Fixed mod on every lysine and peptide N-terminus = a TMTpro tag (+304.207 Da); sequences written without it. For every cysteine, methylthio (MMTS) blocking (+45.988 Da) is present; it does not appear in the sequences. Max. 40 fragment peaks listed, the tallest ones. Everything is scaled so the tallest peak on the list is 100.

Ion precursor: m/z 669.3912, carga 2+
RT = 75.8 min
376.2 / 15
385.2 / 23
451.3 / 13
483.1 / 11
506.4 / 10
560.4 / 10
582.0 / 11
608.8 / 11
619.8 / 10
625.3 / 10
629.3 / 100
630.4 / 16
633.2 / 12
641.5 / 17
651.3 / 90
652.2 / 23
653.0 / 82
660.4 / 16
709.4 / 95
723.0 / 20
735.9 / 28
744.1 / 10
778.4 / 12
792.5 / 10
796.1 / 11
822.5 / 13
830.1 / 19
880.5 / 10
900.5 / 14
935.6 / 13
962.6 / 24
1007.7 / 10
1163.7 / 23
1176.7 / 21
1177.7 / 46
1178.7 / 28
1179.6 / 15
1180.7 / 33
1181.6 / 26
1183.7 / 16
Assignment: AFADLLVER
Estimated probability: 99%
Mods: only the fixed ones; Elemental formula: C55[13C]7H101N13[15N]2O17; Matched intensity: 35%; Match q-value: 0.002; Protein match: Tetratricopeptide repeat protein 28 (TTC28, Q96AY4); Protein positions: 1199-1207; Protein's organism: Homo sapiens; Observed mass: 1336.768 Da; Order taken from the database: F2-D4, V7-E8
Labelled peaks: 629.3 -> y5, 962.6 -> y8, 376.2 -> b1, 709.4 -> b4, 822.5 -> b5, 935.6 -> b6, 1163.7 -> b8, 385.2 -> y3-H2O, 660.4 -> parent-H2O++, 630.4 -> y5 isotope

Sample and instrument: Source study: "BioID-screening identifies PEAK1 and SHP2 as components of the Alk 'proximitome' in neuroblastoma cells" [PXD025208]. Source species: Homo sapiens. Sample details: strain: neuroblastoma cell line expressing inducible ALK-BirA*; material: cells; extract: streptavidin pull-down of biotinylated proteins. Protein cleavage by trypsin. How were the spectra acquired? On Orbitrap Fusion Lumos, using CID. Low-resolution MS/MS; allow 0.5 m/z on fragment masses.